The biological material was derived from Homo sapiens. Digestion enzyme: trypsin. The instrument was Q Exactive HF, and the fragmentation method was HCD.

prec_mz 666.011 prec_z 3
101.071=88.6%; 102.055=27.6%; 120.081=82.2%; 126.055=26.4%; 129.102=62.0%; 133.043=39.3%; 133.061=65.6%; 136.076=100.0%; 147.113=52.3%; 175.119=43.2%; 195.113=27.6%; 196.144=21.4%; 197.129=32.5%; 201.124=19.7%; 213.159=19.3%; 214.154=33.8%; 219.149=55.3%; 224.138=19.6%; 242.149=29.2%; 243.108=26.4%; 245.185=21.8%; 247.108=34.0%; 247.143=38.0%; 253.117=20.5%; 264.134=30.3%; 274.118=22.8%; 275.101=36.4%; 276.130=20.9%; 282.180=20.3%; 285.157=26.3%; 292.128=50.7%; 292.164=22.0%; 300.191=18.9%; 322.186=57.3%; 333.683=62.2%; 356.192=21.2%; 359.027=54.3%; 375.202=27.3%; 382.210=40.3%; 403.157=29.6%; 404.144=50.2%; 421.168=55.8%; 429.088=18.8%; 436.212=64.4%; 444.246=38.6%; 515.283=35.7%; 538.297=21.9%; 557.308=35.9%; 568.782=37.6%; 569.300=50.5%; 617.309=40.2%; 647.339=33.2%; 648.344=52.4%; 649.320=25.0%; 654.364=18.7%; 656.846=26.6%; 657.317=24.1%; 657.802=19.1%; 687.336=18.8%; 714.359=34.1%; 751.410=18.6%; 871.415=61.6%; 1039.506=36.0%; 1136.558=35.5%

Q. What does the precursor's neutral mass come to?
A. Take the m/z, subtract 1.00728, multiply what remains by 3, and you get 1995.011 Da.

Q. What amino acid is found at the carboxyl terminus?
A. K = lysine.

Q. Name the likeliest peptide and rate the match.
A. VFQPPPPPPPAPSGDAPAEK
Certainty: confident

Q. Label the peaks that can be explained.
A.
m/z 101.071: imm(Q)
m/z 120.081: imm(F)
m/z 436.212: y9 2+
m/z 129.102: y1-H2O
m/z 871.415: y9
m/z 219.149: a2
m/z 648.344: b6-H2O
m/z 147.113: y1
m/z 617.309: y13 2+
m/z 444.246: y4
m/z 247.143: b2
m/z 568.782: y12 2+
m/z 1039.506: y11
m/z 557.308: internal PPPPPA
m/z 515.283: y5
m/z 1136.558: y12
m/z 714.359: y15 2+
m/z 102.055: imm(E)
m/z 375.202: b3
m/z 657.317: y14-NH3 2+
m/z 292.164: internal PPP
m/z 687.336: y7

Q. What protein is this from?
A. Neurabin-2 (PPP1R9B, Q96SB3), residues 250 to 269.

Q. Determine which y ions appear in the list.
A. y1, y4, y5, y7, y9, y11, y12, y13 and y15.